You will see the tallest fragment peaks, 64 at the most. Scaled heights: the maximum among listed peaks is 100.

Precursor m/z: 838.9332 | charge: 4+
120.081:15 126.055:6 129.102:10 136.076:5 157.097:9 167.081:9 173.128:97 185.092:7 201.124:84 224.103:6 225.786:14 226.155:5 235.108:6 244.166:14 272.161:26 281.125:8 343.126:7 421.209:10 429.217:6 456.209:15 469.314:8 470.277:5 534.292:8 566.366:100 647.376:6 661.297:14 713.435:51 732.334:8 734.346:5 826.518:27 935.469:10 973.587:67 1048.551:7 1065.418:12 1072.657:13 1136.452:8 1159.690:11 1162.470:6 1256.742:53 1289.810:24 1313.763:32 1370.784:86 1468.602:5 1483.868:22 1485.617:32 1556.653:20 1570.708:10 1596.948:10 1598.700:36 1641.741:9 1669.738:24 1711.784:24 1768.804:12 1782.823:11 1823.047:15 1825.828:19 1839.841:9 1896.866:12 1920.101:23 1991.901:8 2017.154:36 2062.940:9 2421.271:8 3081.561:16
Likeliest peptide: TVAPSTC[Carbamidomethyl]SKPM[Oxidation]C[Carbamidomethyl]PPPELLGGPSVFIFPPKPK (prob. 95%)
Modified residues: carbamidomethylation on C7, oxidation on M11 and carbamidomethylation on C12
Molecular formula: C153H242N36O42S3
Mass error: -1.0 ppm
Bonds covered: 19 of 30
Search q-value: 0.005
Measured neutral mass: 3351.704 Da
Order taken from the database: T1-V2, P4-K9, P10-C12, P15-E16, P28-K29, P30-K31
Peaks accounted for: 566.366 y5, 173.128 a2, 1370.784 y13, 201.124 b2, 973.587 y8, 1256.742 y11, 713.435 y6, 2017.154 y19, 1313.763 y12, 826.518 y7, 272.161 b3, 1920.101 y18, 1483.868 y14, 3081.561 y28, 120.081 imm. F, 1823.047 y17, 661.297 PSTC[Carbamidomethyl]SK internal, 244.166 y2, 1072.657 y9, 1159.690 y10, 129.102 y1-H2O, 421.209 PPPE internal, 1596.948 y15, 167.081 PS-H2O internal, 157.097 PS-CO internal, 534.292 PPPEL internal, 469.314 y4, 2421.271 y22, 185.092 PS internal, 647.376 PPPELL internal, 470.277 FPPK internal, 226.155 y2-H2O

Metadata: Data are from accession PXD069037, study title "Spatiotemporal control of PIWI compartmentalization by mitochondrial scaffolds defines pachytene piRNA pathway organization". The sample: organism: Mus musculus; material: testis; genotype: wild type; time: adult; extract: immunoprecipitate. The protease here was trypsin. Mass spectrometer used: Q Exactive. These are deconvoluted peaks, so an ion of higher charge, the precursor included, can appear at its 1+ m/z.